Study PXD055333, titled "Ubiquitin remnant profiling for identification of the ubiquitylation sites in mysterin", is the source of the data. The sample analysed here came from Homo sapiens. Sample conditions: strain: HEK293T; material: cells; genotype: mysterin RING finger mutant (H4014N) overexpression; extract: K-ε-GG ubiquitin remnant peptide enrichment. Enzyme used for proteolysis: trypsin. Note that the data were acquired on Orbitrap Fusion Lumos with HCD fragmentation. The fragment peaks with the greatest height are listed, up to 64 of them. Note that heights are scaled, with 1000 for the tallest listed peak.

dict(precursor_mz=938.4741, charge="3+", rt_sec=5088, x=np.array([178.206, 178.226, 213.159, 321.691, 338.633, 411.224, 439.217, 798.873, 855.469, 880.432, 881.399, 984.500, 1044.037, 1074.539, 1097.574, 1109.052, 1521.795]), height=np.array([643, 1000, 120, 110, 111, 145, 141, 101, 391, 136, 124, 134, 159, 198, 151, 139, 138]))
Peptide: [Gln->pyro-Glu]-QDVIEVIEK[GG]AHNNELEPTPGNTLR
Assignment confidence: possible, 60%
Annotated peaks: y8+ = 855.47 | y9+ = 984.50 | y10+ = 1097.57 | b4+ = 439.22 | a4+ = 411.22